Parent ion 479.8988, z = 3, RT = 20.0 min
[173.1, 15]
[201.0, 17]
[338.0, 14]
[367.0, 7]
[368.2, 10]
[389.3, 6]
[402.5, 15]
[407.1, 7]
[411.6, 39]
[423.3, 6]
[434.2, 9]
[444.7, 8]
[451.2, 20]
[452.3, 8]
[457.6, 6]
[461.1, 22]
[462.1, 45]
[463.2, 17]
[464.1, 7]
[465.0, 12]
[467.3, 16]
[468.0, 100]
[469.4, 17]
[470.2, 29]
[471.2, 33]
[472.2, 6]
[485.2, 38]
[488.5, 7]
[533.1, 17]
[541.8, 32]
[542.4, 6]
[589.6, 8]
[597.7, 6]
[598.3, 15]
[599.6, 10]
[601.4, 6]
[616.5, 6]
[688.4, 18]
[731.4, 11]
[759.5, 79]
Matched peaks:
- y(6)++, 368.2
- y(7)++ +S, 411.6
- y(8)++ +F, 485.2
- y(9)++ +L, 541.8
- b(4), 469.4
- b(5) +F, 616.5
- b(4)-H2O, 451.2
- y(4) or y(9)-H2O++, 533.1
- y(10)++ or b(5)-H2O, 598.3
- b(4)-H2O isotope, 452.3
Candidate sequences:
1. ELILFSN(+0.98)SDNER: very likely
Modifications: deamidation on N7
Calculated monoisotopic mass: 1436.6783 Da
Precursor error: -2.6 ppm
Explained intensity: 27%
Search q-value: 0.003
Neutral mass: 1436.675 Da
Residues the ladder does not order: E1-I3, N7-R12

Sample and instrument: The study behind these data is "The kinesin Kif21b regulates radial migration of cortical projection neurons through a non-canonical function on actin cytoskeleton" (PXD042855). Sample organism: Mus musculus. Sample conditions: material: brain cortex; time: embryonic day 18. Digestion was done with trypsin. Instrument: Orbitrap Exploris 480 (fragmentation by CID). Fragments were measured at unit resolution, so match them within 0.5 m/z.